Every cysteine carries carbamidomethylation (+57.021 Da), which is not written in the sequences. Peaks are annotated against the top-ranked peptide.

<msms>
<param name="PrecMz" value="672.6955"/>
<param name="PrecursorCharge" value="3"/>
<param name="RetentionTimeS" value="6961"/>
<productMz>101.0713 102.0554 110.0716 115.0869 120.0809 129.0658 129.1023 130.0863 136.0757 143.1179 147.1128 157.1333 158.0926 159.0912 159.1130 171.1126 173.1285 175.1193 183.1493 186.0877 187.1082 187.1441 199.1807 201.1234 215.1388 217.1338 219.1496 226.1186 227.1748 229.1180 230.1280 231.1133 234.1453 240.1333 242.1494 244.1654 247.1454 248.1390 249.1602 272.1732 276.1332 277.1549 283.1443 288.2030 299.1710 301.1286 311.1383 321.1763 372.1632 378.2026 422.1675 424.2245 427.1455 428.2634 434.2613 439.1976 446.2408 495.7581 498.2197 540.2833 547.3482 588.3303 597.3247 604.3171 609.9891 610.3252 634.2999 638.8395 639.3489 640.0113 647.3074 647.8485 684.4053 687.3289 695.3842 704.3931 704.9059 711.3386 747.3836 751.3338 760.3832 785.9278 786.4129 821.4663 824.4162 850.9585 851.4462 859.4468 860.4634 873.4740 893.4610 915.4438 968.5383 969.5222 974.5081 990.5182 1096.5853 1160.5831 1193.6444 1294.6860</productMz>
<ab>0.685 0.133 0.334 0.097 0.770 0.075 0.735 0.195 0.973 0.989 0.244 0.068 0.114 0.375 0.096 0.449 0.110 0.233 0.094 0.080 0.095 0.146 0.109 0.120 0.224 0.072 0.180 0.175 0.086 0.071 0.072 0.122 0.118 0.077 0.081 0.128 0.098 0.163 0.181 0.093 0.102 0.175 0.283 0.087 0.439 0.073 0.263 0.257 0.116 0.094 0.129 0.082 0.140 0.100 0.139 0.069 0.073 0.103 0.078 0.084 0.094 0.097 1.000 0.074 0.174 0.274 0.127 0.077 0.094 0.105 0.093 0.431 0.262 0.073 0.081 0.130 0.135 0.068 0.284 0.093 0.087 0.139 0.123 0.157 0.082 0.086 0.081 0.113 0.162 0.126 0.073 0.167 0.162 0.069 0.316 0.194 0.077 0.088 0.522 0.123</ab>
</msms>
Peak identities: 147.1128 = y1, 234.1453 = y2, 321.1763 = y3, 434.2613 = y4, 547.3482 = y5, 684.4053 = y6, 821.4663 = y7, 968.5383 = y8, 1096.5853 = y9, 1193.6444 = y10, 597.3247 = y10^2+, 1294.6860 = y11, 647.8485 = y11^2+, 704.3931 = y12^2+, 785.9278 = y13^2+, 859.4468 = y14^2+, 171.1126 = b2, 299.1710 = b3, 446.2408 = b4, 129.1023 = y1-H2O, 130.0863 = y1-NH3, 540.2833 = y9-NH3^2+, 638.8395 = y11-H2O^2+, 695.3842 = y12-H2O^2+, 143.1179 = a2, 173.1285 = int. LS-CO, 187.1441 = int. LT-CO, 199.1807 = int. LL-CO, 201.1234 = int. LS, 215.1388 = int. LT, 226.1186 = int. PQ, 227.1748 = int. LL, 242.1494 = int. IQ, 248.1390 = int. QF-CO, 249.1602 = int. YL-CO, 276.1332 = int. QF, 277.1549 = int. YL, 283.1443 = int. FY-CO, 311.1383 = int. FY, 378.2026 = int. YLT, 424.2245 = int. FYL, 439.1976 = int. QFY, 647.3074 = int. PQFHH, 101.0713 = imm. Q, 110.0716 = imm. H, 120.0809 = imm. F, 136.0757 = imm. Y
Best hit: GIQFYLTPQFHHLLSSK (confident)
PTMs: none
Theoretical neutral mass: 2015.0629 Da
Precursor mass error: +0.9 ppm
Backbone bonds with an ion: 15 of 16
From protein: Sodium-dependent proline transporter (Slc6a7, Q6PGE7)
Residues: 270-286
Protein's organism: Mus musculus
Neutral mass: 2015.065 Da
Apparently also in the isolation window: NAWNIIQAEMR (2+), giving 175.1193 = y1, 186.0877 = b2, 634.2999 = y5, 747.3836 = y6, 860.4634 = y7, 974.5081 = y8, 1160.5831 = y9

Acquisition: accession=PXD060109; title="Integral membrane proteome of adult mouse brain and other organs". Origin (species): Mus musculus. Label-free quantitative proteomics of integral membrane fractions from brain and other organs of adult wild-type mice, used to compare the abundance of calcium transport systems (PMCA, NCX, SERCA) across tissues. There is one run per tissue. Experimental condition: genotype: wild type; material: forebrain; extract: integral membrane fraction (carbonate-extracted); time: adult. Protease: trypsin.